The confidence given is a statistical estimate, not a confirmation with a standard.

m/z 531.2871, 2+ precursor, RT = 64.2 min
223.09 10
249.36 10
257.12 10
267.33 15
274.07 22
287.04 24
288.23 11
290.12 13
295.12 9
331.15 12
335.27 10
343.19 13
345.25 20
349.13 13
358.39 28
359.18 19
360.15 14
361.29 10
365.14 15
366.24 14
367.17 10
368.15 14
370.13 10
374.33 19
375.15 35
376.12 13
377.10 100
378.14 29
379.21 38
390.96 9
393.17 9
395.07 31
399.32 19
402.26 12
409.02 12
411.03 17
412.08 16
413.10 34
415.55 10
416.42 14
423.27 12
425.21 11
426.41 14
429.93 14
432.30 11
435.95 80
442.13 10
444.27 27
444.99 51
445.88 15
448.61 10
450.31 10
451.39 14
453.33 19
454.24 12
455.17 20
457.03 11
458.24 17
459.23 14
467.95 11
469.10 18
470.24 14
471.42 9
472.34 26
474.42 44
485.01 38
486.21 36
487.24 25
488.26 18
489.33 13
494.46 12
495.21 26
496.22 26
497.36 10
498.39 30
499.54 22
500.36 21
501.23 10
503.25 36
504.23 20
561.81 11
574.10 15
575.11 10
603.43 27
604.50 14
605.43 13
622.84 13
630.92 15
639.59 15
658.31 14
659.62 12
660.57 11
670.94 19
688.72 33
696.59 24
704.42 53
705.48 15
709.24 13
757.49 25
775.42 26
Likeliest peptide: [Acetyl]-MLATDLTVR
Conf.: 0.99
Also possible: none found
PTMs: acetylation on the N-terminus | Molecular formula: C45H80N12O15S | Calculated mass: 1060.5587 Da | Explained intensity: 14% | From protein: Ribonucleoside-diphosphate reductase (TCDM_04552, V5DH46) | Protein positions: 1-9 | Taxon: Trypanosoma cruzi | Precursor neutral mass: 1060.560 Da | Order taken from the database: D5-L6, V8-R9
Peak labels: 274.07 (y(2)), 287.04 (b(2)), 375.15 (y(3)), 444.99 (y(8)²⁺), 603.43 (y(5)), 604.50 (y(5)+i), 704.42 (y(6)), 705.48 (y(6)+i), 775.42 (y(7))

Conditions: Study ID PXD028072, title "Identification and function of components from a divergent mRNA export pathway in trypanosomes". The sample was prepared from Trypanosoma cruzi Dm28c. Sample conditions: strain: Dm28c; treatment: pull-down bait TceIF4AIII. Enzymatic digestion was performed using trypsin. Acquisition instrument: LTQ Orbitrap XL ETD. Expect fragment mass errors of up to 0.5 m/z.